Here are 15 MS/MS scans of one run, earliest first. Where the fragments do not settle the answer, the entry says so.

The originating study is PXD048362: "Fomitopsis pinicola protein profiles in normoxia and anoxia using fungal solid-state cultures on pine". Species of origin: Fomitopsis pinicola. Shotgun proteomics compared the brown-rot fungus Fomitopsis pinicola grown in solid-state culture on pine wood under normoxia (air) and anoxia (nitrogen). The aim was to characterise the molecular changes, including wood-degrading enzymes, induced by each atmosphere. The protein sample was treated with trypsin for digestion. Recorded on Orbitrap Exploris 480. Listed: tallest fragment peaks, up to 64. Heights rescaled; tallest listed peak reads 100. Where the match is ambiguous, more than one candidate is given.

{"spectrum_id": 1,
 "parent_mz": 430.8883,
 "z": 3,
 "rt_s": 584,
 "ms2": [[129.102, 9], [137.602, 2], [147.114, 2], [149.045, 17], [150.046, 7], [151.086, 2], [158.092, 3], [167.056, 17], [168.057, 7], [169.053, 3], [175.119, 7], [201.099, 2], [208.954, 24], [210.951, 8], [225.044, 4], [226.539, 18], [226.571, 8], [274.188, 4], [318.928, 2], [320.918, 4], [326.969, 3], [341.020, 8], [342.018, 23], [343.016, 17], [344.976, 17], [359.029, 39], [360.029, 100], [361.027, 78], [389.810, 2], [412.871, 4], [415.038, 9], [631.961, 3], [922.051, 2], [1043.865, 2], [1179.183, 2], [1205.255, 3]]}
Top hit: no confident match

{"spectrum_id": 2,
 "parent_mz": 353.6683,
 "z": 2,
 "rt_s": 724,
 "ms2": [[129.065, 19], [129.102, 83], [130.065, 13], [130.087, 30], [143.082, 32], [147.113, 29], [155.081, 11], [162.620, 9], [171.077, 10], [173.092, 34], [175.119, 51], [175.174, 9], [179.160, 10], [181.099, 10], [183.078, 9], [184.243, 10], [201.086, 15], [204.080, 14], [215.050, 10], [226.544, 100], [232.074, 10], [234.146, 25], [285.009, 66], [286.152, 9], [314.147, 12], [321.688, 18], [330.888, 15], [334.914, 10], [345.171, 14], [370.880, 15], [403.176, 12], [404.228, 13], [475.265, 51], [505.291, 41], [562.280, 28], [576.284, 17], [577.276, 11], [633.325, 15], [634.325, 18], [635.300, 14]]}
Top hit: no confident match

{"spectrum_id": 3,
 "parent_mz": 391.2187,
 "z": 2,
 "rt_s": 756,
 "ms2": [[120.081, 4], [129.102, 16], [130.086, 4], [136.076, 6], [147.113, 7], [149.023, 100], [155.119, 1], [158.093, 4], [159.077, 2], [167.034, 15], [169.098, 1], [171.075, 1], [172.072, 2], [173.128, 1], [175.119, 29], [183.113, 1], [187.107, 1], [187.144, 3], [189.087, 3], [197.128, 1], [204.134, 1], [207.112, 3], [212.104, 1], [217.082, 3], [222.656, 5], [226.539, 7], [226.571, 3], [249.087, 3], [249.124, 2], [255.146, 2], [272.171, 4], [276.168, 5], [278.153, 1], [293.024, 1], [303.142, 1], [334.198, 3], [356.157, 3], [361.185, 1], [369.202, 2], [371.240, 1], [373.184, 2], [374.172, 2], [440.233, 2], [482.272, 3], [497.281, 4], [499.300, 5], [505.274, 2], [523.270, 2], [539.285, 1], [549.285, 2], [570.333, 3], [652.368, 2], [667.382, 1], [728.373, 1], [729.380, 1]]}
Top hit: NPAQVPR (95%)
Peak identities: y1 at 175.12, y2 at 272.17, y3 at 371.24, y4 at 499.30, y5 at 570.33, y6 at 667.38, y6²⁺ at 334.20, b2 at 212.10, y1-NH3 at 158.09, y4-NH3 at 482.27, a3 at 255.15

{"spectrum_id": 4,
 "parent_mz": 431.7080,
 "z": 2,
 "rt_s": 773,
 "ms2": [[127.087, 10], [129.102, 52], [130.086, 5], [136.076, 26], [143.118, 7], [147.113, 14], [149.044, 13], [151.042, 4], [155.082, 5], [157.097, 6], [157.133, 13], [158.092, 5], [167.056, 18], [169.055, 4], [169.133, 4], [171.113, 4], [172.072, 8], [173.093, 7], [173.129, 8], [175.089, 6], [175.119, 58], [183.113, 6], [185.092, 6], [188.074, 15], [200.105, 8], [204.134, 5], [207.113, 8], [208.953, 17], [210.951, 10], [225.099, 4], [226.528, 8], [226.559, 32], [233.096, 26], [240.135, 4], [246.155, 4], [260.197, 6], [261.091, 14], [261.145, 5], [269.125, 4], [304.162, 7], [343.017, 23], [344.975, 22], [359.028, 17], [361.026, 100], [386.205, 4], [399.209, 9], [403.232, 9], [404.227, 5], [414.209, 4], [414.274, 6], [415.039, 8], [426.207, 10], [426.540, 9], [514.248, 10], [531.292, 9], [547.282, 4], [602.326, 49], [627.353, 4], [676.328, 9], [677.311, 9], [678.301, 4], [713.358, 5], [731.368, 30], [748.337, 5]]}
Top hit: MEAQVER (95%)
Peak identities: y1 at 175.12, y2 at 304.16, y3 at 403.23, y4 at 531.29, y5 at 602.33, y6 at 731.37, b2 at 261.09, y1-NH3 at 158.09, y3-NH3 at 386.21, y6-H2O at 713.36, a2 at 233.10

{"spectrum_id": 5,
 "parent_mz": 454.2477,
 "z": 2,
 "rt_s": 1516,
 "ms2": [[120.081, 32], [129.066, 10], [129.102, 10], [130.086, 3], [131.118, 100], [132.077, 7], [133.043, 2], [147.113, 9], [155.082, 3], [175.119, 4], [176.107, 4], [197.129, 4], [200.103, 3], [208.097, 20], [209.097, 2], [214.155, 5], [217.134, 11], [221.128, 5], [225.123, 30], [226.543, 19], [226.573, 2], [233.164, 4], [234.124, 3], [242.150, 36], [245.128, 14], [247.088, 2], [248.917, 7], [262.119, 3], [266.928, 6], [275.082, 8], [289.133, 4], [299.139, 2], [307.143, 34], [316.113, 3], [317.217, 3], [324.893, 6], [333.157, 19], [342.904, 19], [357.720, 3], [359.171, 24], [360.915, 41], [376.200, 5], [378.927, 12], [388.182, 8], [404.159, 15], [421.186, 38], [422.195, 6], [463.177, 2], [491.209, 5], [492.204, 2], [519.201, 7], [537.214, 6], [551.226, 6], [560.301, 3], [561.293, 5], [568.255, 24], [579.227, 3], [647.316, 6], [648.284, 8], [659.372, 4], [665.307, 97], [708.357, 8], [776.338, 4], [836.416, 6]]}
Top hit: unidentified

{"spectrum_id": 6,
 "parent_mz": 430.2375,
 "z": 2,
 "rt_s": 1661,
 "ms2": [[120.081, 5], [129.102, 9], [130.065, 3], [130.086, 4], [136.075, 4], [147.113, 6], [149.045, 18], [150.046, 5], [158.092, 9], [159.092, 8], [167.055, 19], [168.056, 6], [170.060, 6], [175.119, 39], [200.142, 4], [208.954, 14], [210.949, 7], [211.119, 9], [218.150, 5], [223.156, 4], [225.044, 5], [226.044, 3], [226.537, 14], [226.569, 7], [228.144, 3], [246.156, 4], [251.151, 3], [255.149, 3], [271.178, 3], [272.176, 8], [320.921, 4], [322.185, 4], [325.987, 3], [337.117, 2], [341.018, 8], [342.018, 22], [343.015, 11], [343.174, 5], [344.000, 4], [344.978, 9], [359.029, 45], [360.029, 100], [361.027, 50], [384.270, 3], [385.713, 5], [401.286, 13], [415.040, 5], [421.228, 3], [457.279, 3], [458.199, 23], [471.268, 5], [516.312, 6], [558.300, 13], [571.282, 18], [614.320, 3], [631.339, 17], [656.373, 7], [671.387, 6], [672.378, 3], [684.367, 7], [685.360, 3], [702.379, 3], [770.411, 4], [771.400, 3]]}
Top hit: no reliable match

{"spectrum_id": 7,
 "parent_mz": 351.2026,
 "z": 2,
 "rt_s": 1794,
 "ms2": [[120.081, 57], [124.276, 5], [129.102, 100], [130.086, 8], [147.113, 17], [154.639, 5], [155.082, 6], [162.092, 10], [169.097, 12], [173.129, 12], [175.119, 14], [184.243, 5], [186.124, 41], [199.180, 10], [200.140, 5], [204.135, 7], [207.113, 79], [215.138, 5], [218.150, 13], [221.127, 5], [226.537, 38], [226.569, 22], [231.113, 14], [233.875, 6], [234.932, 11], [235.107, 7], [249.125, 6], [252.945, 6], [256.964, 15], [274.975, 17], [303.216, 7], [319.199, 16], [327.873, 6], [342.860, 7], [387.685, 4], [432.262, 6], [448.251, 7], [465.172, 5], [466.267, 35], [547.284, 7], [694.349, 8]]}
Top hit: unidentified

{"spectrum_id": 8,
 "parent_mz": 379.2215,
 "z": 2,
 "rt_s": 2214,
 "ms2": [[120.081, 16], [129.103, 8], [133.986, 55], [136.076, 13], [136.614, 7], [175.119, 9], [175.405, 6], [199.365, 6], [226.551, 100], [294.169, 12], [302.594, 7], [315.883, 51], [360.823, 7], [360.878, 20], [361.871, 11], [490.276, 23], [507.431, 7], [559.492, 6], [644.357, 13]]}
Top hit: LGPPAFR (90%)
Peak identities: y1 at 175.12, y4 at 490.28, y5²⁺ at 294.17, y6 at 644.36, imm. F at 120.08

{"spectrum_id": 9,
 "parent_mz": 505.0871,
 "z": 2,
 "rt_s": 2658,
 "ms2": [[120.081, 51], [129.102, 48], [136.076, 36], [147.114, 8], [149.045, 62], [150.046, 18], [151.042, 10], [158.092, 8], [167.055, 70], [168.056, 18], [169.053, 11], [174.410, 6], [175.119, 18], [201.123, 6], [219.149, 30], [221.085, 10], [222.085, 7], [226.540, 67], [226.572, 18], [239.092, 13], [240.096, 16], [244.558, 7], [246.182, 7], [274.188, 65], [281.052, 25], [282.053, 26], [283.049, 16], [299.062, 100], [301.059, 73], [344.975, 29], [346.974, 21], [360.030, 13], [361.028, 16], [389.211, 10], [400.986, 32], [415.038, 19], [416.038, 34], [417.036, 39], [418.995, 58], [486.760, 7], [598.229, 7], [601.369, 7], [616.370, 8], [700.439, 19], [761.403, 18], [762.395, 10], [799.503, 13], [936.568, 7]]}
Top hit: unassigned

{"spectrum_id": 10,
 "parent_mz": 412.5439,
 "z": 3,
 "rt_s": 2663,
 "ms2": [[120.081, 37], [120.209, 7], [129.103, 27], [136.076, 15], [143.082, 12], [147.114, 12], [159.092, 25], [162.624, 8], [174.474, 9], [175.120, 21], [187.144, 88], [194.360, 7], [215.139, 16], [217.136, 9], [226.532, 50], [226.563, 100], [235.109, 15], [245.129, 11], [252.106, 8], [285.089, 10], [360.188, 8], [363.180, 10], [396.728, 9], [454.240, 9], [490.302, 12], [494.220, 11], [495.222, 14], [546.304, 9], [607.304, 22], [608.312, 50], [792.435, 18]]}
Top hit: no peptide assigned

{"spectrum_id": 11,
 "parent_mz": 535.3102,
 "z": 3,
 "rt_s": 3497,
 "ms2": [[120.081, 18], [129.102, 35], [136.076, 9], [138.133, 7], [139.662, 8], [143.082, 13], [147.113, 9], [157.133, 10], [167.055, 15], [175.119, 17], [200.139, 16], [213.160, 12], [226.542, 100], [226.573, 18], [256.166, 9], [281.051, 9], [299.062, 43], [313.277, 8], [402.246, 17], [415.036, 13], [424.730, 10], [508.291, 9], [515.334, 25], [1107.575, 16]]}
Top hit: AAILKYESNVLNIR (90%)
Peak identities: y1 at 175.12, y3 at 402.25, y4 at 515.33, y9 at 1107.58, b2 at 143.08, b3 at 256.17, imm. Y at 136.08

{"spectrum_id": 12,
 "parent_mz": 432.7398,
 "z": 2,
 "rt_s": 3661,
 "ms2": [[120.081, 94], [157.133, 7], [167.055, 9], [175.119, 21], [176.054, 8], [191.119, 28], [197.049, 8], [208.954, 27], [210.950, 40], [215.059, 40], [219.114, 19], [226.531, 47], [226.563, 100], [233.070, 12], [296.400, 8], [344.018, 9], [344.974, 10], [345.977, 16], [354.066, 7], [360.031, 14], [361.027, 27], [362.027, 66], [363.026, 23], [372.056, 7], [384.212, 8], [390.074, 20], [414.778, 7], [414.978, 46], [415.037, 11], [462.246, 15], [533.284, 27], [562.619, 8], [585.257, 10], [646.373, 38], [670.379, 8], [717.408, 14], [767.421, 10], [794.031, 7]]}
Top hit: FALAWTR (90%)
From protein: Aldehyde dehydrogenase domain-containing protein (FOMPIDRAFT_101659, S8F5X6)
Peak identities: y1 at 175.12, y3 at 462.25, y4 at 533.28, y5 at 646.37, y6 at 717.41, b2 at 219.11, a2 at 191.12, imm. F at 120.08

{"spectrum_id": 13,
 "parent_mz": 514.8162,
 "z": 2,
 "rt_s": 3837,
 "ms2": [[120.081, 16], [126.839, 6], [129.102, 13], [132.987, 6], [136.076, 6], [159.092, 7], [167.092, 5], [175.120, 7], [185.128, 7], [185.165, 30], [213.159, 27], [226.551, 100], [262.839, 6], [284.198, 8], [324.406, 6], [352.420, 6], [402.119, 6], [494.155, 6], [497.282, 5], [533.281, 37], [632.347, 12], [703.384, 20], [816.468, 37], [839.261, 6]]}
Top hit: VIIAVPGGFR (95%)
Peak identities: y1 at 175.12, y5 at 533.28, y6 at 632.35, y7 at 703.38, y8 at 816.47, b2 at 213.16, a2 at 185.17, internal IA at 185.13, internal IAV at 284.20, imm. F at 120.08

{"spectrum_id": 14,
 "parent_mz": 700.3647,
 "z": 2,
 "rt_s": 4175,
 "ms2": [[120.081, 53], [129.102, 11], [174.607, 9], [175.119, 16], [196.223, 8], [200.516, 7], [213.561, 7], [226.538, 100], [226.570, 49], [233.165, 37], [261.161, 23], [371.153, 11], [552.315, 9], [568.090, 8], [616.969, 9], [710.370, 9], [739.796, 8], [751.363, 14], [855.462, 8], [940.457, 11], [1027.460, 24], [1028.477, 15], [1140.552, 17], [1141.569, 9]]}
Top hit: no confident match

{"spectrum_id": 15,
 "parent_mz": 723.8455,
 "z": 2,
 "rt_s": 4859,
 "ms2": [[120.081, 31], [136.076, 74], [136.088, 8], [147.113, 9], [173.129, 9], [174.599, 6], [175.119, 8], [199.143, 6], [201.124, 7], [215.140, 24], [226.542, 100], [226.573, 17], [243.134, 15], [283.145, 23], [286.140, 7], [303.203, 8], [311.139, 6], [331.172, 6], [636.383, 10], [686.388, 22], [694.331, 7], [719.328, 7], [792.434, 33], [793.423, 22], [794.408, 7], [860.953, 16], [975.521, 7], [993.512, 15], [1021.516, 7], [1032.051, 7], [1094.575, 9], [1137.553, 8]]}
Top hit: YFDDIVEFDGVK (80%)
Peak identities: y1 at 147.11, y3 at 303.20, y6 at 694.33, y7 at 793.42, y9 at 1021.52, b2 at 311.14, a2 at 283.15, imm. F at 120.08, imm. Y at 136.08